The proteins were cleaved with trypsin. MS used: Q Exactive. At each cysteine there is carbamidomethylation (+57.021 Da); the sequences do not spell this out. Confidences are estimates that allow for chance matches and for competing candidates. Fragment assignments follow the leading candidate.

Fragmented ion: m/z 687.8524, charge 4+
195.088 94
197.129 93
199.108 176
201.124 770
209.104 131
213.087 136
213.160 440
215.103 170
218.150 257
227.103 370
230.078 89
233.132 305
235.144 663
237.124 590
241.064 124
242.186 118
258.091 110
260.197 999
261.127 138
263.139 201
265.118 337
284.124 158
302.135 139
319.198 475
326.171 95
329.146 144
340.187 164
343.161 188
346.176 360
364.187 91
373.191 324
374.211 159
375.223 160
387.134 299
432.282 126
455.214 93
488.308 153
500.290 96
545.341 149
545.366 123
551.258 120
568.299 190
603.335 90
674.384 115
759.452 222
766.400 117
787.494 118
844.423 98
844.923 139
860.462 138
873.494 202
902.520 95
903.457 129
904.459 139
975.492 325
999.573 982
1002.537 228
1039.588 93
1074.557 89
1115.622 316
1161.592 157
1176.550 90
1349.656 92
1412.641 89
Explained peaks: {"y(2)": 218.150, "y(3)": 319.198, "y(4)": 432.282, "y(5)": 545.366, "y(7)": 787.494, "y(8)": 902.520, "y(9)": 999.573, "y(9)²⁺": 500.290, "b(2)": 201.124, "b(3)": 364.187, "b(23)³⁺": 844.423, "b(3)-H2O": 346.176, "int. PDI": 326.171, "int. VND": 329.146, "int. NDL": 343.161, "int. PDIE": 455.214, "int. PDIEL": 568.299}
Peptide call: VTYVNDLAHQLGDEGHPDIELITAK
Conf.: fairly high
Chemical formula: C121H190N32O41
Monoisotopic mass: 2747.3766 Da
Matched intensity: 30%
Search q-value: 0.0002
Observed mass: 2747.380 Da